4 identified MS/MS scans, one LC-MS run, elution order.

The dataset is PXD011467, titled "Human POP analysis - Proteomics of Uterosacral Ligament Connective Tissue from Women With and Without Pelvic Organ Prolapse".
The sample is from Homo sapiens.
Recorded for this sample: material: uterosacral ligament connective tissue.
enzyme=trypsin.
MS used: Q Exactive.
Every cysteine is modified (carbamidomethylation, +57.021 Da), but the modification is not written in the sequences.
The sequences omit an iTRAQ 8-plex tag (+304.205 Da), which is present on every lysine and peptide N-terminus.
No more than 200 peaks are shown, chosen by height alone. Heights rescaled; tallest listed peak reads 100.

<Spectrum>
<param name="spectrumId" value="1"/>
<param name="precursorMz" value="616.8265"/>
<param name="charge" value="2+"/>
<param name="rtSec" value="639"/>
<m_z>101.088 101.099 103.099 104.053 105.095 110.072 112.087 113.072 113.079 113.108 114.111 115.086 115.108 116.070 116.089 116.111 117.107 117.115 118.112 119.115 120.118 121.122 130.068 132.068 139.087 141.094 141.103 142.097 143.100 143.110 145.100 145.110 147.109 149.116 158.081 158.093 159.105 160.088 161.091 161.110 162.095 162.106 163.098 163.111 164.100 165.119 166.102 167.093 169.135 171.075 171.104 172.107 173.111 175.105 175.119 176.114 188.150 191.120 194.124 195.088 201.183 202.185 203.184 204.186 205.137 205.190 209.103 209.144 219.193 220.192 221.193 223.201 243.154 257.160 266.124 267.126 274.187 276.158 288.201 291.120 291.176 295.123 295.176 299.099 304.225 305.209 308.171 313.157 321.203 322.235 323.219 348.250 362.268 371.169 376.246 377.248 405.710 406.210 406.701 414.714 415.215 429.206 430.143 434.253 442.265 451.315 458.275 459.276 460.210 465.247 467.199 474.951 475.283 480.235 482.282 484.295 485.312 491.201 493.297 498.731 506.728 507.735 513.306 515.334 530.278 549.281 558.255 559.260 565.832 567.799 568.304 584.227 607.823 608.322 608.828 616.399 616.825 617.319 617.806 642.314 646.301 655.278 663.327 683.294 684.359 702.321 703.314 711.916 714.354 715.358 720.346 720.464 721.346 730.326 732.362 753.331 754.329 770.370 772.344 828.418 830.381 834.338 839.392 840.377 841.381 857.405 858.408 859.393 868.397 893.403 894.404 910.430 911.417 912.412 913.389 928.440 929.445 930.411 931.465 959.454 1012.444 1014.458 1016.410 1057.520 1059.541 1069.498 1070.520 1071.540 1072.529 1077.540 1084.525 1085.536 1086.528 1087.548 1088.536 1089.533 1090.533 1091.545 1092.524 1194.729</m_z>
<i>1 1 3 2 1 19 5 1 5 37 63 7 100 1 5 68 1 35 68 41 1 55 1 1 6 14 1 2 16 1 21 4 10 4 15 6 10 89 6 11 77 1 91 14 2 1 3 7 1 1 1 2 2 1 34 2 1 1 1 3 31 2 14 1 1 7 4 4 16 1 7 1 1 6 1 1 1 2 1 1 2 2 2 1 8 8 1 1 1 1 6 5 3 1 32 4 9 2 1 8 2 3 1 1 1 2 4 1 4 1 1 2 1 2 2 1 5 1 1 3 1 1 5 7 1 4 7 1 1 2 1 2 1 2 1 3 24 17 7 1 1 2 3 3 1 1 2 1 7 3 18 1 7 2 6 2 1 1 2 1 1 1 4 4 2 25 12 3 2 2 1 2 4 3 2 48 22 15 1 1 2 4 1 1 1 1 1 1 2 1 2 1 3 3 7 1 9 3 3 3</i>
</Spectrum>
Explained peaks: 104.053 (imm M) | 110.072 (imm H) | 112.087 (imm R-NH3) | 113.108 (tag reporter) | 114.111 (tag reporter) | 115.108 (tag reporter) | 116.111 (tag reporter) | 117.107 (tag reporter) | 117.115 (tag reporter) | 118.112 (tag reporter) | 119.115 (tag reporter) | 120.118 (tag reporter) | 121.122 (tag reporter) | 158.093 (y1-NH3) | 175.119 (y1) | 257.160 (y2-NH3) | 274.187 (y2) | 348.250 (a1) | 376.246 (b1) | 377.248 (b1 iso1) | 405.710 (b6-H2O++) | 406.210 (b6-H2O++ iso1) | 414.714 (b6++) | 415.215 (b6++ iso1) | 429.206 (y8++) | 480.235 (b7++) | 485.312 (a2) | 513.306 (b2) | 549.281 (y5) | 607.823 (p-H2O++) | 616.825 (p++) | 646.301 (y6-NH3) | 663.327 (y6) | 703.314 (y7-NH3) | 720.346 (y7) | 721.346 (y7 iso1) | 828.418 (b6) | 839.392 (y8-H2O) | 840.377 (y8-NH3) | 841.381 (y8-NH3 iso1) | 857.405 (y8) | 858.408 (y8 iso1)
Interpretation: AHGNSGMVR
Confidence: 99%

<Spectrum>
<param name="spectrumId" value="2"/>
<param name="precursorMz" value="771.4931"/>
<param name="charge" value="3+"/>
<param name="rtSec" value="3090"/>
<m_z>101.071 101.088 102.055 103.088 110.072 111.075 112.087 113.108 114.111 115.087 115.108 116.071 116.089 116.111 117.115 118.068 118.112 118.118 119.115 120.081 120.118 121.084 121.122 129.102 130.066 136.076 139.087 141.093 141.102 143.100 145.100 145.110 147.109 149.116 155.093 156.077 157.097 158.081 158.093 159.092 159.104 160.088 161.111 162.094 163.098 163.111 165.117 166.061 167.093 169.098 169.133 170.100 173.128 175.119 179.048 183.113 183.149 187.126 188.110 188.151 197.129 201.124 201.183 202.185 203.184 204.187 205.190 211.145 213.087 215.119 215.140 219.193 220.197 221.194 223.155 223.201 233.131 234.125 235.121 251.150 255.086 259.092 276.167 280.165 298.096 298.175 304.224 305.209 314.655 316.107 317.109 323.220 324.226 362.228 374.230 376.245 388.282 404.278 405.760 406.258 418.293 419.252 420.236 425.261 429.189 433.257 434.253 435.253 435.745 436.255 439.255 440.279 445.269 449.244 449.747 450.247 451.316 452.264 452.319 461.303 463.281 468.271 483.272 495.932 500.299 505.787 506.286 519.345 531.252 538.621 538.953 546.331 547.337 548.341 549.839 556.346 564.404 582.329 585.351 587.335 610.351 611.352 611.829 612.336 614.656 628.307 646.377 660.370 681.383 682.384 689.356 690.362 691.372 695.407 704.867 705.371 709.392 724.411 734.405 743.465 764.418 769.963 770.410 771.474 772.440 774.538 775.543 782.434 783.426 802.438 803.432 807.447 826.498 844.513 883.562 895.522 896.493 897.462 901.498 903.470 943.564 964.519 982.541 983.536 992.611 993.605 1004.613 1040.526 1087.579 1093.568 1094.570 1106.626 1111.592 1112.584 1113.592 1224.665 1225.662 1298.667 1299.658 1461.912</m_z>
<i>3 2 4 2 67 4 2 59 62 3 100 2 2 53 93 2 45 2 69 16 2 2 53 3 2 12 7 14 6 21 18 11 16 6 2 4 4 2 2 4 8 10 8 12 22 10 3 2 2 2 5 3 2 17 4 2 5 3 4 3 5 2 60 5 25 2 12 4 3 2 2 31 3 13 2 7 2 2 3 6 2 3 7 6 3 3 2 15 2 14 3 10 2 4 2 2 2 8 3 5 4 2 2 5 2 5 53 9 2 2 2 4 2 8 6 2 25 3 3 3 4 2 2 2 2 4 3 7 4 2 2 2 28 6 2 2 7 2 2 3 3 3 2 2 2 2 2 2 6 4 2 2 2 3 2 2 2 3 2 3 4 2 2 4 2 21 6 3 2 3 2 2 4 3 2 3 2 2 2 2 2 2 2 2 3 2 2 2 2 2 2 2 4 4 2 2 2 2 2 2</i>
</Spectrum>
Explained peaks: 102.055 (imm E) | 113.108 (tag reporter) | 114.111 (tag reporter) | 115.108 (tag reporter) | 116.111 (tag reporter) | 117.115 (tag reporter) | 118.112 (tag reporter) | 118.118 (tag reporter) | 119.115 (tag reporter) | 120.118 (tag reporter) | 121.122 (tag reporter) | 136.076 (imm Y) | 280.165 (int. PVT-H2O) | 298.175 (int. PVT) | 305.209 (whole tag) | 324.226 (int. PII) | 406.258 (a1) | 434.253 (b1) | 435.253 (b1 iso1) | 436.255 (b1 iso2) | 451.316 (y1) | 452.319 (y1 iso1) | 519.345 (a2) | 547.337 (b2) | 548.341 (b2 iso1) | 564.404 (y2) | 743.465 (b4) | 774.538 (y4) | 775.543 (y4 iso1) | 826.498 (b5-H2O) | 844.513 (b5) | 883.562 (y10++) | 943.564 (b6) | 1106.626 (b7)
Interpretation: EIPVTVYKPIIK
Confidence: 99%

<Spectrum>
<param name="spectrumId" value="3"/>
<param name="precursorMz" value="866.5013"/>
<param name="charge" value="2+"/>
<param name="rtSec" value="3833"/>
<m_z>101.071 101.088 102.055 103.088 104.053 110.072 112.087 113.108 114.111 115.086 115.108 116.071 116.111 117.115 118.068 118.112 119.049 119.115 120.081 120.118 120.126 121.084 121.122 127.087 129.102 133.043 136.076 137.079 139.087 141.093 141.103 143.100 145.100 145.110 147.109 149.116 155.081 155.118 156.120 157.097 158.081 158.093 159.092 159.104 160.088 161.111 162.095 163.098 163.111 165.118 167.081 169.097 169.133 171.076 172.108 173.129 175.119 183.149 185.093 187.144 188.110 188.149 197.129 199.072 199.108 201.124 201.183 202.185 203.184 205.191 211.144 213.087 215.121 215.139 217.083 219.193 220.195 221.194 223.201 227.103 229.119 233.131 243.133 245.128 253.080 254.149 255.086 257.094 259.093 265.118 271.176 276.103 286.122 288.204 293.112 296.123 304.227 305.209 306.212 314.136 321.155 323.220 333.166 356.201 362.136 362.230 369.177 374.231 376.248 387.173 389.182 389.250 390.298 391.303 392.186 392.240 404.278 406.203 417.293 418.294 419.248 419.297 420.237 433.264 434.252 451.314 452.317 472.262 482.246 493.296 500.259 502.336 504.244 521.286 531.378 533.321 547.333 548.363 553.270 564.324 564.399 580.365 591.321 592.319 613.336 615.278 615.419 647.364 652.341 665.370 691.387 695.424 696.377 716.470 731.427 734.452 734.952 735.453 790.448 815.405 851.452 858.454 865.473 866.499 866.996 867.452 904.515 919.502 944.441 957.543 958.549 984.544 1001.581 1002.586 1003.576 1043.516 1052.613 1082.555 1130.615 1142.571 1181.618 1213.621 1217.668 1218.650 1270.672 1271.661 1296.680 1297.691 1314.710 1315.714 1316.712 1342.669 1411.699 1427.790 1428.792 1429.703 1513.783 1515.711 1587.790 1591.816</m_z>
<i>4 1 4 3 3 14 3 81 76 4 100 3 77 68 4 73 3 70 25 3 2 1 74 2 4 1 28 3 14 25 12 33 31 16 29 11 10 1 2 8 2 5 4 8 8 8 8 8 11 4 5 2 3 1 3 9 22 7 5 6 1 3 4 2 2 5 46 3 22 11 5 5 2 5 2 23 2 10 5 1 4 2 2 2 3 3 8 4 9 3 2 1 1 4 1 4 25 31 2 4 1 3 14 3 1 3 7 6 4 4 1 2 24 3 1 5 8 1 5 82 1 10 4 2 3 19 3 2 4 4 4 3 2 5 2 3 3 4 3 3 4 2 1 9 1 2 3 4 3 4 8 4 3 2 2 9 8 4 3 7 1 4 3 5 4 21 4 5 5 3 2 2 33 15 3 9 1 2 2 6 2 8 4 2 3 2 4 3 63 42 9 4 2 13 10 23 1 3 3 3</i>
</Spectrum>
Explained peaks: 102.055 (imm E) | 104.053 (imm M) | 112.087 (imm R-NH3) | 113.108 (tag reporter) | 114.111 (tag reporter) | 115.108 (tag reporter) | 116.111 (tag reporter) | 117.115 (tag reporter) | 118.112 (tag reporter) | 119.115 (tag reporter) | 120.118 (tag reporter) | 121.122 (tag reporter) | 158.093 (y1-NH3) | 175.119 (y1) | 271.176 (y2-NH3) | 286.122 (int. PGM) | 288.204 (y2) | 296.123 (int. PSE-H2O) | 314.136 (int. PSE) | 389.250 (y3) | 390.298 (a1) | 391.303 (a1 iso1) | 418.294 (b1) | 419.297 (b1 iso1) | 502.336 (y4) | 613.336 (int. PGMTLL) | 615.419 (y5) | 716.470 (y6) | 731.427 (b4) | 866.499 (p++) | 866.996 (p++ iso1) | 984.544 (y9-NH3) | 1001.581 (y9) | 1002.586 (y9 iso1) | 1130.615 (y10) | 1217.668 (y11) | 1314.710 (y12) | 1315.714 (y12 iso1) | 1316.712 (y12 iso2)
Interpretation: LPSEPGMTLLTIR
Confidence: 99%
Likely co-fragmented peptide: SEAVVEYVFSGSR, charge 2, m/z 867.45; its peaks: 406.203 (y4) | 521.286 (b2) | 553.270 (y5) | 652.341 (y6) | 815.405 (y7) | 919.502 (b6) | 1043.516 (y9) | 1213.621 (y11) | 1342.669 (y12)

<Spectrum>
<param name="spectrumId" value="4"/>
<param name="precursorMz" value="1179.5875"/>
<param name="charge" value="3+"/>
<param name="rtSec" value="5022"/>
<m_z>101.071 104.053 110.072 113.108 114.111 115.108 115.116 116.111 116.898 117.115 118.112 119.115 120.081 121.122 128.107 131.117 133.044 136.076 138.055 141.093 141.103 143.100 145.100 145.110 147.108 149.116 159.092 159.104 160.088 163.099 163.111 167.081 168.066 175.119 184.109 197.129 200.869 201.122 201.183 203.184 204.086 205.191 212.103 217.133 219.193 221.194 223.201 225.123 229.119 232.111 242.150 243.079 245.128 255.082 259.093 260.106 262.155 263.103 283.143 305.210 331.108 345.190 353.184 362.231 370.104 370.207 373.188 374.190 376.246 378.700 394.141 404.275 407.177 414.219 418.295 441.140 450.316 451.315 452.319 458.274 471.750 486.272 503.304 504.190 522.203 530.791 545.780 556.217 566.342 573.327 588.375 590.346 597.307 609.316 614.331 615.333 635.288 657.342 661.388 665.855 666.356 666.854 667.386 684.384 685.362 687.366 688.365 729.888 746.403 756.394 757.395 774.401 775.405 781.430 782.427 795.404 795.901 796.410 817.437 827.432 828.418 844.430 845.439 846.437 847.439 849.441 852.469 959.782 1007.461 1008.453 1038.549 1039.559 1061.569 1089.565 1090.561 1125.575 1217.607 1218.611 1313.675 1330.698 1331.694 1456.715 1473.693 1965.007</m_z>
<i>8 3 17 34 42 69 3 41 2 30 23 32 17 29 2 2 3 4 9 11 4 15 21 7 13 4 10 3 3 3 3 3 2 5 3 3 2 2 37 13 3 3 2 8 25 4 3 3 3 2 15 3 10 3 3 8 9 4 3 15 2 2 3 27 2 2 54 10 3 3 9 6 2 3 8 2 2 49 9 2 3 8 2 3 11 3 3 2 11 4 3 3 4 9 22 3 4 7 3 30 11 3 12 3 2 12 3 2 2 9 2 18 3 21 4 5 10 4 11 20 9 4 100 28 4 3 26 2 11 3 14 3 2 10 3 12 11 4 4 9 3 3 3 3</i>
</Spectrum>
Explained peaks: 101.071 (imm Q) | 104.053 (imm M) | 113.108 (tag reporter) | 114.111 (tag reporter) | 115.108 (tag reporter) | 115.116 (tag reporter) | 116.111 (tag reporter) | 117.115 (tag reporter) | 118.112 (tag reporter) | 119.115 (tag reporter) | 121.122 (tag reporter) | 133.044 (imm C(cam)) | 159.092 (imm W) | 201.122 (int. DI-CO) | 212.103 (int. PGG) | 217.133 (int. PF-CO) | 229.119 (int. DI) | 232.111 (int. QM-CO) | 242.150 (int. QL) | 245.128 (int. PF) | 260.106 (int. QM) | 263.103 (int. FD) | 305.210 (whole tag) | 362.231 (b1) | 370.207 (int. QLQ) | 373.188 (int. PFQ) | 374.190 (int. PFQ iso1) | 394.141 (int. MFD) | 451.315 (y1) | 452.319 (y1 iso1) | 486.272 (int. PFQL) | 522.203 (int. QMFD) | 566.342 (y2) | 573.327 (b4) | 657.342 (y9++) | 667.386 (y3) | 687.366 (b5) | 688.365 (b5 iso1) | 746.403 (a6) | 756.394 (b6-H2O) | 757.395 (b6-H2O iso1) | 774.401 (b6) | 775.405 (b6 iso1) | 781.430 (y4) | 782.427 (y4 iso1) | 817.437 (a7) | 827.432 (b7-H2O) | 828.418 (b7-NH3) | 845.439 (b7) | 846.437 (b7 iso1) | 847.439 (b7 iso2) | 852.469 (y5) | 1038.549 (y6) | 1039.559 (y6 iso1) | 1061.569 (a9) | 1089.565 (b9) | 1090.561 (b9 iso1) | 1125.575 (y7) | 1217.607 (b10) | 1218.611 (b10 iso1) | 1313.675 (y9) | 1330.698 (b11) | 1331.694 (b11 iso1) | 1473.693 (y10)
Interpretation: GPGGNSAPFQLQMFDIVCSTSWANTDK
Confidence: 99%